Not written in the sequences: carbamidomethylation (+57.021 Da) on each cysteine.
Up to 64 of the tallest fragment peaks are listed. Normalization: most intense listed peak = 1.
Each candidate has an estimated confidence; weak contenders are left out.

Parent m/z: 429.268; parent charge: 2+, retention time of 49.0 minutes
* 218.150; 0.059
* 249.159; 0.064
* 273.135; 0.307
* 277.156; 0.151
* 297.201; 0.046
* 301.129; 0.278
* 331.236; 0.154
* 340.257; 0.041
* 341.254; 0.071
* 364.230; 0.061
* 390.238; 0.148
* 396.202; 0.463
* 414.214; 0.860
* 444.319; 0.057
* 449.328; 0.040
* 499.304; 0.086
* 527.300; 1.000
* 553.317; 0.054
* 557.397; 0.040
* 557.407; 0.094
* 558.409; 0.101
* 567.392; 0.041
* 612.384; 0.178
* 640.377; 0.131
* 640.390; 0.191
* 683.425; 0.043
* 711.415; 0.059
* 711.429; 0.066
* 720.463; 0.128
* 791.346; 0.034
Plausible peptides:
* HYLLLAK | 99%
PTMs: none
Formula: C42H68N10O9
Calculated mass: 856.5171 Da
Explained intensity: 84%
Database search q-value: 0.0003
Source protein: Uncharacterized protein (A0A6M4B9T0)
Residues: 418-424
Neutral mass: 856.521 Da
Fragment annotation:
  218.150 y2
  331.236 y3
  444.319 y4
  557.407 y5
  720.463 y6
  301.129 b2
  414.214 b3
  527.300 b4
  640.377 b5
  711.415 b6
  396.202 b3-H2O
  273.135 a2
  499.304 a4
  612.384 a5
  683.425 a6
  249.159 internal YL-CO
  277.156 internal YL
  390.238 internal YLL

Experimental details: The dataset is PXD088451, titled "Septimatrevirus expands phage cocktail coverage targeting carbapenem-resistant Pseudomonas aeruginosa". Enzymatic digestion was performed using trypsin. Instrument of acquisition: timsTOF HT.